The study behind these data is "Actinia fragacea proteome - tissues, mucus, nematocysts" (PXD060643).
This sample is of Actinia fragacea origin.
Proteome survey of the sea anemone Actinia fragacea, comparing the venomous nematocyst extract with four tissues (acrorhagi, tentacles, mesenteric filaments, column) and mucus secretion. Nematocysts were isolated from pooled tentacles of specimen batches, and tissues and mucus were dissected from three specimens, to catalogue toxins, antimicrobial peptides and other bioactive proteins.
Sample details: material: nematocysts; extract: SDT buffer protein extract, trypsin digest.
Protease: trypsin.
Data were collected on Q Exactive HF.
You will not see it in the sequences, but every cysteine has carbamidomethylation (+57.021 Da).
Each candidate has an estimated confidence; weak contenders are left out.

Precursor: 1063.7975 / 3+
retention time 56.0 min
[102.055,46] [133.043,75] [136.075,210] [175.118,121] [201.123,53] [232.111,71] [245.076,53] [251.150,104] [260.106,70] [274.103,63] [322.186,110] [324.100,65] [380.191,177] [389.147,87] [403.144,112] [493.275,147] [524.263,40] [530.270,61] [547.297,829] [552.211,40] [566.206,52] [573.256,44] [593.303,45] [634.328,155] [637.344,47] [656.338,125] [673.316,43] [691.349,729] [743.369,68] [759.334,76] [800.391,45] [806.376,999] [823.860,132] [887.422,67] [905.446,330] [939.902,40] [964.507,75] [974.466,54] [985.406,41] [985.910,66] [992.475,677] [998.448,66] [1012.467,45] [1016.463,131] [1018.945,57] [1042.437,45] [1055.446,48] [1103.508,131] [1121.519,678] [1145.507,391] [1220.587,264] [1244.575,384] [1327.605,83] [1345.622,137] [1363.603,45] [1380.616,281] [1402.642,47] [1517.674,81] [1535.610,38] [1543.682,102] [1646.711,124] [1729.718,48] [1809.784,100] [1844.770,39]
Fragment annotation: {"y1 +R": 175.118, "y2 +F": 322.186, "y5 +PGA": 547.297, "y6 +S": 634.328, "y7 +G": 691.349, "y8 +D": 806.376, "y9 +V": 905.446, "y10 +S": 992.475, "y11 +E": 1121.519, "y12 +V": 1220.587, "y13 +C": 1380.616, "y14 +Y": 1543.682, "y17 +GDE": 1844.770, "b2 +LH": 251.150, "b3 +E": 380.191, "b4 +I": 493.275, "b5 +Y": 656.338, "b6 +S": 743.369, "b7 +G": 800.391, "b8 +S": 887.422, "b9 +E": 1016.463, "b10 +E": 1145.507, "b10^2": 573.256, "b11 +V": 1244.575, "b12 +T": 1345.622, "b12^2": 673.316, "b13 +G": 1402.642, "b14 +D": 1517.674, "b14^2": 759.334, "b15 +E": 1646.711, "b15^2": 823.860, "b16 +Y": 1809.784, "b17^2 +C": 985.406, "y5-17": 530.270, "y10-18": 974.466, "y11-18": 1103.508, "b9-18": 998.448, "b12-18": 1327.605, "internal-VT": 201.123, "internal-CV-28": 232.111, "internal-DE": 245.076, "internal-CV": 260.106, "internal-GSE": 274.103, "internal-YC": 324.100, "internal-CVE": 389.147, "internal-GSEE": 403.144, "internal-EYCV": 552.211, "imm. E": 102.055, "imm. C(cam)": 133.043, "imm. Y": 136.075, "b17^2 iso1": 985.910}
Candidate: LHEIYSGSEEVTGDEYCVESVDGSPGAFR, 0.90
Mods: only the fixed ones
Elemental formula: C136H201N35O52S
Monoisotopic mass: 3188.3881 Da
Cleavages seen: 25 of 28
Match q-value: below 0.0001
Measured neutral mass: 3188.371 Da
Order not fixed by the main ion series: L1-H2, P25-A27